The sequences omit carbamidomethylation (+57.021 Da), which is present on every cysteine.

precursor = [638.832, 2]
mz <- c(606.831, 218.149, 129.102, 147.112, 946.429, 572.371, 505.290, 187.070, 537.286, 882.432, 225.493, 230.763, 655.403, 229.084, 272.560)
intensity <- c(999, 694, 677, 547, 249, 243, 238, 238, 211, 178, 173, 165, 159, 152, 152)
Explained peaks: y_1 = 147.112 | y_2 = 218.149 | y_6 = 572.371 | b_2 = 187.070 | b_9 = 946.429 | y_1-H2O = 129.102 | y_10-NH3++ = 537.286 | b_9-CH4SO = 882.432 | parent-CH4SO++ = 606.831
Plausible peptides:
1) ADQDKM(+15.99)GIALAK (prob. 90%)
Elemental formula: C53H93N15O19S
Theoretical neutral mass: 1275.6493 Da
Protein match: Elongation factor G (fusA, A0ABN3ZF15)
Position in protein: 417-428
Measured neutral mass: 1275.649 Da

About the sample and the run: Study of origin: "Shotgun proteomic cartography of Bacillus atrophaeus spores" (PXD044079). Sample: Bacillus atrophaeus ATCC 9372. Experimental condition: strain: ATCC 9372; material: spores; extract: SDS-PAGE single band, trypsin digest. Proteolytic enzyme: trypsin. Acquired on Q Exactive HF.